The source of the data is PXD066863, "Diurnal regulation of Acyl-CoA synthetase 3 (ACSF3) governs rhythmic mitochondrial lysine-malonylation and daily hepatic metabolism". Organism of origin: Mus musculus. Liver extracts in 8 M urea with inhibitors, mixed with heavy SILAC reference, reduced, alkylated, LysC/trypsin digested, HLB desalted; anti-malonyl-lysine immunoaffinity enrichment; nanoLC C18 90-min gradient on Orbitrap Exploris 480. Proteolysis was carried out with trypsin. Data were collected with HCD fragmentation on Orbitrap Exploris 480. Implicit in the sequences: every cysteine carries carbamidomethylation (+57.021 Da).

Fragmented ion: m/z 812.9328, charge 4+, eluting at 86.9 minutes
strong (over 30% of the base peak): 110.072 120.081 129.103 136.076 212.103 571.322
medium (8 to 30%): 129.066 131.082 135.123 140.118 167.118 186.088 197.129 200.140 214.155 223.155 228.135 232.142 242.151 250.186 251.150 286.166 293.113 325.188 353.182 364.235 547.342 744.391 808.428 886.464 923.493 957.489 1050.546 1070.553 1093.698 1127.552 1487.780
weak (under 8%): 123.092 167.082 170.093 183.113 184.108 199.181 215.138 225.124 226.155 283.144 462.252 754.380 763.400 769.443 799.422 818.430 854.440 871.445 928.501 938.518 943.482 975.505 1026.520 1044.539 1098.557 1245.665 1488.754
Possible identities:
1) QLQLDYVDLYLIHFPMAMK[Label:13C(6)]PGENYLPK[Label:13C(6)] (low, 60%)
Neutral mass: 3247.702 Da
Peak annotations:
| m/z | ion |
|---|---|
| 250.186 | y(2) +PK[Label:13C(6)] |
| 923.493 | y(8) |
| 462.252 | y(8) 2+ |
| 1487.780 | y(13) |
| 744.391 | y(13) 2+ |
| 886.464 | y(15) 2+ +HF |
| 242.151 | b(2) +QL |
| 808.428 | b(20) 3+ |
| 135.123 | y(1)-H2O |
| 225.124 | b(2)-NH3 |
| 353.182 | b(3)-NH3 |
| 1070.553 | b(9)-H2O |
| 799.422 | b(13)-NH3 2+ |
| 214.155 | a(2) |
| 223.155 | internal IH-CO |
| 251.150 | internal IH |
| 364.235 | internal LIH |
| 110.072 | imm. H |
| 120.081 | imm. F |
| 136.076 | imm. Y |